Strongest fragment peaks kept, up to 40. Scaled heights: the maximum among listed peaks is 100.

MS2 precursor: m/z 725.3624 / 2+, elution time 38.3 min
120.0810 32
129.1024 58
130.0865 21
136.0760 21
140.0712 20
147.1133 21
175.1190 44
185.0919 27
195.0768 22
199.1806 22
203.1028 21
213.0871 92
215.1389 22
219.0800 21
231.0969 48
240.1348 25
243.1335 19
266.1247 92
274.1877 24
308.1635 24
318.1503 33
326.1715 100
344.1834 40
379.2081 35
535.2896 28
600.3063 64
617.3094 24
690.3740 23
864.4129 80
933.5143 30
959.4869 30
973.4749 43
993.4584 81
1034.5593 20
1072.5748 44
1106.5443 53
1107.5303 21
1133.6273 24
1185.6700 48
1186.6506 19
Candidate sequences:
#1 ETLLEAEEKMEK (confidence 99%)
Modifications: none
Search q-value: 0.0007
Protein match: Ribosome-recycling factor (frr, A0ABY6IET0)
Observed mass: 1448.710 Da
Specificity: one end was not made by the enzyme
Peaks accounted for: y1-H2O (129.1024), y1-NH3 (130.0865), y1 (147.1133), a2 (203.1028), b2-H2O (213.0871), b2 (231.0969), b3-H2O (326.1715), b3 (344.1834), y4 (535.2896), y7 (864.4129), y8 (993.4584), y9 (1106.5443)

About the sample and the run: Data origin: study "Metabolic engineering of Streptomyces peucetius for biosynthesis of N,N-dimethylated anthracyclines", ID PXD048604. Species of origin: Streptomyces peucetius subsp. caesius. Digest: trypsin. Instrument: Q Exactive HF; fragmentation: HCD.